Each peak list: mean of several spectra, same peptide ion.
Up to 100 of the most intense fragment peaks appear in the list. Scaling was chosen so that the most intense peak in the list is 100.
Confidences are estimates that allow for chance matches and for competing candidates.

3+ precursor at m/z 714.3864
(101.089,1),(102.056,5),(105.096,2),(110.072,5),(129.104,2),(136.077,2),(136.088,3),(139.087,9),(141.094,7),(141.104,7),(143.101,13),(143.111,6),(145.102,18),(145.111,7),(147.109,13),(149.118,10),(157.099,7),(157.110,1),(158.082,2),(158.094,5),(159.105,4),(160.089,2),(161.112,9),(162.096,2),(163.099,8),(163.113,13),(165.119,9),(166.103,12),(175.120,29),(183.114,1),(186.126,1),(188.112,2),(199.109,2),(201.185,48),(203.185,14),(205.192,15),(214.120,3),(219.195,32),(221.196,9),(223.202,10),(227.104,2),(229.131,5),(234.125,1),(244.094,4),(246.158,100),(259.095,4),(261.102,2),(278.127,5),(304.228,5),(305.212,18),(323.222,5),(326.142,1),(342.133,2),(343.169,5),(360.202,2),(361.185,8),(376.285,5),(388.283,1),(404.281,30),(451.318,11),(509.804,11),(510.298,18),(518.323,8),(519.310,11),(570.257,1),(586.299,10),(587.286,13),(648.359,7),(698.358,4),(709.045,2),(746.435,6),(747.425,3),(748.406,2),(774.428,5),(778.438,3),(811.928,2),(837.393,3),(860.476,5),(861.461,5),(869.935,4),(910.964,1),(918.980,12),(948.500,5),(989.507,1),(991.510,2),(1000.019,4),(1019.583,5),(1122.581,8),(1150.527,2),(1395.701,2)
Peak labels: 102.06 (imm(E)) | 157.11 (y1-H2O) | 158.09 (y1-NH3) | 175.12 (y1) | 229.13 (y2-NH3) | 246.16 (y2) | 305.21 (cleaved tag) | 342.13 (int PEN[+0.9840]) | 343.17 (y3-H2O) | 361.19 (y3) | 376.29 (a1) | 404.28 (b1) | 510.30 (y6++) | 518.32 (b2) | 570.26 (y5-NH3) | 587.29 (y5) | 698.36 (y9++) | 746.44 (b4) | 774.43 (int DK[+304.2054]PE) | 860.48 (b5) | 948.50 (b11++) | 1019.58 (y6) | 1122.58 (b7) | 1395.70 (y9)
Hits:
  [+304.2054]-VNEVNFDK[+304.2054]PEN[+0.9840]AR (confidence 99%)
PTMs: an iTRAQ 8-plex tag on the N-terminus, an iTRAQ 8-plex tag on K8 and deamidation on N11 | Formula: C79[13C]14H149N25[15N]2O30 | Intensity explained: 40% | Bonds covered: 9 of 12 | Species: Escherichia coli | Residues whose order the peaks leave open: E3-V4, F6-D7, P9-E10

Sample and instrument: Source species: Escherichia coli. Fragmentation used: HCD.